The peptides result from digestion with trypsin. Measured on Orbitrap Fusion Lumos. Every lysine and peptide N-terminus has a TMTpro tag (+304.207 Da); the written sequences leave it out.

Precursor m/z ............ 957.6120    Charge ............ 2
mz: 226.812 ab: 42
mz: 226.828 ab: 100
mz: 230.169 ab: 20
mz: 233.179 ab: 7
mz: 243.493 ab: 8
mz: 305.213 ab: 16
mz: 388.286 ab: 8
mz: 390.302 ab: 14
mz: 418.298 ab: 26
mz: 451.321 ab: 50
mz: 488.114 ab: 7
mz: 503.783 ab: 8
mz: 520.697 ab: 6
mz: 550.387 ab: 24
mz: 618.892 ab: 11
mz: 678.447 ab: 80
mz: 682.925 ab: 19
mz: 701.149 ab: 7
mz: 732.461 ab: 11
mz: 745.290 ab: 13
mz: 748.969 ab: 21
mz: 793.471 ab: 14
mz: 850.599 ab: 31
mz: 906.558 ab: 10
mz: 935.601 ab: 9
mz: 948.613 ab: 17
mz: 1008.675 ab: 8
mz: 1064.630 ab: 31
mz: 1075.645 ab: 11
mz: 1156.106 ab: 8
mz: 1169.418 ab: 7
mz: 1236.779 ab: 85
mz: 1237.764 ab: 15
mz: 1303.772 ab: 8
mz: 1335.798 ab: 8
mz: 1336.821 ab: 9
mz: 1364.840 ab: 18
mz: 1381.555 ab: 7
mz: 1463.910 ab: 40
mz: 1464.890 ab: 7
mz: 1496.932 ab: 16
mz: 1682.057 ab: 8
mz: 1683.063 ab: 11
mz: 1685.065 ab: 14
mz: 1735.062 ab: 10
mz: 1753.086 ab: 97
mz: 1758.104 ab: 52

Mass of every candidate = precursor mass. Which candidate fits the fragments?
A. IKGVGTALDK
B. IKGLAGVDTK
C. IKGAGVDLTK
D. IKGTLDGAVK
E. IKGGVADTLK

Best fit: D

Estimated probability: 0.99
Matched peaks:
cleaved tag	305.213
a1	390.302
b1	418.298
y1	451.321
y2	550.387
b6(2+)	618.892
y4	678.447
b8(2+)	682.925
b9(2+)	732.461
y9(2+)	748.969
y5	793.471
b2	850.599
y6	906.558
precursor-H2O(2+)	948.613
b4	1008.675
y8	1064.630
b6	1236.779
b8	1364.840
b9	1463.910
y9	1496.932